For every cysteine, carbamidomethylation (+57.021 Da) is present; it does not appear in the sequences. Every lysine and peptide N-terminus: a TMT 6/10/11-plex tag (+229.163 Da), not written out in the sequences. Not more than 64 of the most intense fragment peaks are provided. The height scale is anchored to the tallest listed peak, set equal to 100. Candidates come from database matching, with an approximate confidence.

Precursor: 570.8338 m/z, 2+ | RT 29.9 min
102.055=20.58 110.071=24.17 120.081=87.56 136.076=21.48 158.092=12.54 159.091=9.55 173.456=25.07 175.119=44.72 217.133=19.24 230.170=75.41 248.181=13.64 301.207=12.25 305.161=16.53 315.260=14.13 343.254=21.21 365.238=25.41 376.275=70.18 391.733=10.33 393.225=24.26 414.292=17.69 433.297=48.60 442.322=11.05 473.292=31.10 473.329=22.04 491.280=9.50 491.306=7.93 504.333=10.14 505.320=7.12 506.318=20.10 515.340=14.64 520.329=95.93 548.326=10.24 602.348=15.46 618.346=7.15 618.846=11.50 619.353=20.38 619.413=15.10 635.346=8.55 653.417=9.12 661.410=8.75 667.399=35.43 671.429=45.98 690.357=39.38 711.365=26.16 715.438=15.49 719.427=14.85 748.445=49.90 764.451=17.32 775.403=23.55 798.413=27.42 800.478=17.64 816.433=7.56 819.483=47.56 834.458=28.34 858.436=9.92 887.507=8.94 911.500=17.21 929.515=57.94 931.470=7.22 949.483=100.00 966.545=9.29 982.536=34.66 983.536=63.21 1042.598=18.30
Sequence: LYLEAFR (prob. 99%)
PTMs: only the fixed ones
Elemental formula: C52[13C]4H86N11[15N]O13
Calculated mass: 1139.6542 Da
Error: -1.0 ppm
Bonds covered: 5 of 6
Fragment matches:
- F immonium, 120.081
- cleaved tag, 230.170
- b4, 748.445
- b5, 819.483
- y1, 175.119
- y6, 798.413
- y3, 393.225
- Y immonium, 136.076
- b1, 343.254
- E immonium, 102.055
- b2, 506.318
- y2-NH3, 305.161
- a1, 315.260
- y1-NH3, 158.092
- b6, 966.545
- y5, 635.346
Apparently also in the isolation window: AITGFDDPFSGK, charge 3, m/z 571.65; its peaks: y1 376.275, b2 414.292, y2 433.297, b3 515.340, y3 520.329, y4 667.399, b5 719.427, y5 764.451, b6 834.458, b7 949.483

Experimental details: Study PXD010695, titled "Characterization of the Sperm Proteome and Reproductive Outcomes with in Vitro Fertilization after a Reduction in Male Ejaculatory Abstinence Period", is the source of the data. Organism(s): Homo sapiens. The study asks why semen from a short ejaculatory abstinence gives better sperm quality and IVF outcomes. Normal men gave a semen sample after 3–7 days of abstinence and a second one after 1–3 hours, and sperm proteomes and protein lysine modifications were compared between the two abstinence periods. Experimental condition: material: sperm from semen; clinical group: normal. Proteins were digested with trypsin. Precursors were fragmented using HCD; instrument: Orbitrap Fusion.